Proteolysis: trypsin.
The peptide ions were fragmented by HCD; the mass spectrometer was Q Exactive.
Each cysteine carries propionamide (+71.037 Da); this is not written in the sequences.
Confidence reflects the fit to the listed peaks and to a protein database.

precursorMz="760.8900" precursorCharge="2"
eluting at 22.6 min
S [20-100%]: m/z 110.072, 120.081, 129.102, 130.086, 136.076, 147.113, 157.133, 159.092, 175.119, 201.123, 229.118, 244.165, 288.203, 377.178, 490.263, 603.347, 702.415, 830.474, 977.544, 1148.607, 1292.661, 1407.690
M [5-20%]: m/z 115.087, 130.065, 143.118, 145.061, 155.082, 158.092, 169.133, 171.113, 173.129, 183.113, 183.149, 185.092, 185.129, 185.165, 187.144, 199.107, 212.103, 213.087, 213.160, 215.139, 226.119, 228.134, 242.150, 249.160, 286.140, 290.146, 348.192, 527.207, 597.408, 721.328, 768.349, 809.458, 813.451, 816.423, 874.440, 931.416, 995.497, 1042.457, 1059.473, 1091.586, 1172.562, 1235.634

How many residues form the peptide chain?
Length: 14 residues.

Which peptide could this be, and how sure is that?
1. IDGSGNFQVLLSDR	secure

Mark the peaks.
mz,ion
175.119,y1
290.146,y2
377.178,y3
490.263,y4
603.347,y5
702.415,y6
830.474,y7
977.544,y8
1091.586,y9
1148.607,y10
1235.634,y11
1292.661,y12
1407.690,y13
229.118,b2
286.140,b3
158.092,y1-NH3
813.451,y7-NH3
527.207,b6-NH3
201.123,a2
145.061,int GS
185.165,int VL-CO
213.160,int VL
228.134,int QV
120.081,immonium F

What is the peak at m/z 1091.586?
Assignment for m/z 1091.586: y9, i.e. the last 9 residues (NFQVLLSDR), charge 1+.

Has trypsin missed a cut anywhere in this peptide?
The peptide contains none.

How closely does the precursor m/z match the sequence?
Using the theoretical m/z of 760.8888, one obtains an error of +1.6 ppm.

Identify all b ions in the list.
b2 and b3.